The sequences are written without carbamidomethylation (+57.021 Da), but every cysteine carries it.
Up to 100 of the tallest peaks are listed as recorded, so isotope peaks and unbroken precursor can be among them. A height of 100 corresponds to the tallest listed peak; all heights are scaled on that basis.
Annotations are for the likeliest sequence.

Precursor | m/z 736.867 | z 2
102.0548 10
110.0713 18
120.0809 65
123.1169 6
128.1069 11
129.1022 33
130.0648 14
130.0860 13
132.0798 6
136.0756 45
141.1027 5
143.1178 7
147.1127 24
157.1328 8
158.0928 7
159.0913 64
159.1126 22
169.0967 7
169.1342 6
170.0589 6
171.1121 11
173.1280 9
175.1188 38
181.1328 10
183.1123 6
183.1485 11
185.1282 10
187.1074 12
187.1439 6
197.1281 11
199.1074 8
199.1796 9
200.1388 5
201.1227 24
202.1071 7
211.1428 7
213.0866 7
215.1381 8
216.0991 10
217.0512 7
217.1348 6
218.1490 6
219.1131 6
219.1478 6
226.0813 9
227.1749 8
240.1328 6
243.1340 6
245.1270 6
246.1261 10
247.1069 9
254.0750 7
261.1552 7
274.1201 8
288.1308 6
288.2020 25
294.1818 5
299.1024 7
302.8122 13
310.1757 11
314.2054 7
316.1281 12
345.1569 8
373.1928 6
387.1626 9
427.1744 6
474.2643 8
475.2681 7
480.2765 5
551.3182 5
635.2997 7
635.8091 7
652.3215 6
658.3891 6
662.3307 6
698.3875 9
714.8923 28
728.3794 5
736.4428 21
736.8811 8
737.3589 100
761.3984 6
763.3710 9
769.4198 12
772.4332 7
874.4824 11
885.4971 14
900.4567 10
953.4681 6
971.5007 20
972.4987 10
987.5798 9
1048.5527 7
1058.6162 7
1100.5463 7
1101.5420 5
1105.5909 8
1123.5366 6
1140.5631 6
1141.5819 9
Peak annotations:
102.0548,Imm-E
120.0809,Imm-F
129.1022,y1-H2O
130.0860,y1-NH3
136.0756,Imm-Y
147.1127,y1
159.0913,Imm-W
159.1126,a2
169.0967,b2-H2O
187.1074,b2
274.1201,int(AMA)
310.1757,y2
387.1626,int(WEA)
480.2765,y4
551.3182,y5
635.2997,y11-NH3²⁺
698.3875,y6
769.4198,y7
900.4567,y8
971.5007,y9
972.4987,y9+i
1100.5463,y10
1101.5420,y10+i
Match: SVWEAMAFAGIYK
Probability correct: 99%
Modifications: none | Molecular formula: C70H101N15O18S | Matched intensity: 34% | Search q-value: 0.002 | Observed mass: 1471.719 Da | Order taken from the database: S1-V2, G10-I11

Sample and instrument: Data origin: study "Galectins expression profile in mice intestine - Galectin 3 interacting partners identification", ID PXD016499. This sample is of Mus musculus origin. Sample conditions: strain: C57BL/6; material: jejunum enterocytes. The enzyme used for digestion was trypsin. Peptide fragmentation: HCD.